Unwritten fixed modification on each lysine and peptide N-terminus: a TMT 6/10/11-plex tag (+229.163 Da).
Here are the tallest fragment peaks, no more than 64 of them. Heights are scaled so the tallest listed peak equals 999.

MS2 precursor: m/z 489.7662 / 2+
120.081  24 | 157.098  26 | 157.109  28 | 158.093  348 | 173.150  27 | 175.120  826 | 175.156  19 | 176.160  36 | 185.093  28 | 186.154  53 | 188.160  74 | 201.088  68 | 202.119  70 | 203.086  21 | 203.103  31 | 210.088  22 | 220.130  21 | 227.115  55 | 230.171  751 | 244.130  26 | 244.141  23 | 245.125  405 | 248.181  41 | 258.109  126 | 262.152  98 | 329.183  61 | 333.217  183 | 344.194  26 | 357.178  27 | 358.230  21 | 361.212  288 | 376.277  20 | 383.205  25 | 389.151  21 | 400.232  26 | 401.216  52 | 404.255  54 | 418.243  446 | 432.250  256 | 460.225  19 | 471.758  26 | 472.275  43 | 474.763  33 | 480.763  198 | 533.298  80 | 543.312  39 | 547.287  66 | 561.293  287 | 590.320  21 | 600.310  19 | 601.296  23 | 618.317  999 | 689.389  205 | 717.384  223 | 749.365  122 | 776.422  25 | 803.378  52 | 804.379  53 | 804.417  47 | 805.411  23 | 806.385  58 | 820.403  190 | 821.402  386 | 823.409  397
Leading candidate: MAEGVSR
Confidence: firm, 99%
PTMs: only the fixed ones; Error: +1.2 ppm; Matched intensity: 75%; Measured neutral mass: 977.518 Da; Residues the ladder does not order: none
Assignments:
internal GV: 157.098
y1-H2O: 157.109
y1-NH3: 158.093
y1: 175.120
internal AE: 201.088
tag ion: 230.171
internal GVS: 244.130
y2-H2O: 244.141
y2-NH3: 245.125
internal AEG: 258.109
y2: 262.152
a1: 333.217
y3-NH3: 344.194
internal AEGV: 357.178
b1: 361.212
y4-H2O: 400.232
y4-NH3: 401.216
a2: 404.255
y4: 418.243
b2: 432.250
precursor-H2O^2: 480.763
a3: 533.298
y5: 547.287
b3: 561.293
a4: 590.320
b4-H2O: 600.310
y6-NH3: 601.296
b4: 618.317
a5: 689.389
b5: 717.384
a6: 776.422
b6: 804.417

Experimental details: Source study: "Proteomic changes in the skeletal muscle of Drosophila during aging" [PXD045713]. Taxon: Drosophila melanogaster. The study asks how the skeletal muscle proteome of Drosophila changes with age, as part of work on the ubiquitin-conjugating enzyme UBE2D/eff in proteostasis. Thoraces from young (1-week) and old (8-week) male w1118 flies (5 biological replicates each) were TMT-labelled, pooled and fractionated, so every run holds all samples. Conditions of this sample: run type: fraction series; strain: w1118; material: thorax (skeletal muscle), male; mixed conditions: age 1 week and 8 weeks; fraction: 9. Cleaved with trypsin. Acquisition details: instrument Orbitrap Fusion, fragmentation HCD.